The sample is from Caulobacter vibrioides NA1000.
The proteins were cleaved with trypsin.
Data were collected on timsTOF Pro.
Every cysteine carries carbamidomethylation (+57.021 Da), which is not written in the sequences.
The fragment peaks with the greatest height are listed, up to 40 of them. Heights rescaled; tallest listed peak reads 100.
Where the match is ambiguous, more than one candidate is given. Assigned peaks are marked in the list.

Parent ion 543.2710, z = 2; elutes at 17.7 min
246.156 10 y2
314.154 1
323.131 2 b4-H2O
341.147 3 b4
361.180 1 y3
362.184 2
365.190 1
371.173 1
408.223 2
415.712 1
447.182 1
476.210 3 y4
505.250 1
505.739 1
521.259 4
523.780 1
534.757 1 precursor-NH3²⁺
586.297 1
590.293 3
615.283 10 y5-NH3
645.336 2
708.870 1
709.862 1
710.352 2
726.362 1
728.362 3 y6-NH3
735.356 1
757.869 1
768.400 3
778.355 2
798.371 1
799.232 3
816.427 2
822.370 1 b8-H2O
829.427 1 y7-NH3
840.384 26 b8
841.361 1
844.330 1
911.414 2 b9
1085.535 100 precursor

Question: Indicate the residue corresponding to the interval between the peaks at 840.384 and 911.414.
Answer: The distance between the peaks is 71.030, which fits the residue mass of alanine (A), 71.037.

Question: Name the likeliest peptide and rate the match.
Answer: [Gln->pyro-Glu]-QGATIRDDAR (99%)

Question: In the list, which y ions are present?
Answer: y2, y3 and y4.

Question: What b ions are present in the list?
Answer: b4, b8 and b9.